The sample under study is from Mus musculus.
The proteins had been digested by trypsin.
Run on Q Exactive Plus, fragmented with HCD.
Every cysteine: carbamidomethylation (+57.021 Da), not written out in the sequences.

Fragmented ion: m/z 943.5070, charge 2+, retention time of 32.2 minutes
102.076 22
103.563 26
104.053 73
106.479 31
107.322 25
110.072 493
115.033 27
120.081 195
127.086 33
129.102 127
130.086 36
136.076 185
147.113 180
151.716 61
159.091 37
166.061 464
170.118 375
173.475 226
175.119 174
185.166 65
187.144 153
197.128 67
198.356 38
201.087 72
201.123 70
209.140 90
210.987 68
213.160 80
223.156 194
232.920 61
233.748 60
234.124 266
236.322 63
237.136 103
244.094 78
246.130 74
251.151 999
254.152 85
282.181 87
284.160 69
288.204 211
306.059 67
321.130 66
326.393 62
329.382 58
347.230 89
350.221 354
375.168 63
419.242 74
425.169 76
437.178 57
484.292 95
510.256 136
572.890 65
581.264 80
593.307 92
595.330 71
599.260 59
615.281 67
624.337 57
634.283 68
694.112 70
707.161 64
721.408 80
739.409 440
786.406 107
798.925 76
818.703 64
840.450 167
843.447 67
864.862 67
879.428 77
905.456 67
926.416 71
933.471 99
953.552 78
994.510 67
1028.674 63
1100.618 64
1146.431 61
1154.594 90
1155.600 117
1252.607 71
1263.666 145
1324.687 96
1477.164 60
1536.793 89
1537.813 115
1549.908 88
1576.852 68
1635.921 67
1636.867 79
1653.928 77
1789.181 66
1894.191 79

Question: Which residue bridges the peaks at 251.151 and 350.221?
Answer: The difference is 99.070, which corresponds to valine (V), residue mass 99.068.

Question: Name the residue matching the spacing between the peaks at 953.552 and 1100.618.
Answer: With a residue mass of 147.068, phenylalanine (F) matches the gap of 147.066.

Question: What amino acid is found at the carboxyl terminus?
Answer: Residue: lysine (K).

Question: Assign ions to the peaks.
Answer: y1 147.11, y3 347.23, y4 484.29, y7 739.41, y8 840.45, y9 953.55, y10 1100.62, y11 1263.67, y13 1536.79, b2 251.15, b3 350.22, b4 510.26, b6 786.41, b7 933.47, y1-H2O 129.10, y1-NH3 130.09, y6-H2O 624.34, y7-H2O 721.41, a2 223.16, internal-PTGHSL 593.31, imm H 110.07, imm F 120.08, imm Y 136.08

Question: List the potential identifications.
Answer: IHVCLYFITPTGHSLK
Probability: 0.99

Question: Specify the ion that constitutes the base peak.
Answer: m/z 251.151 is identified as b2, representing the first 2 residues (IH), charge 1+.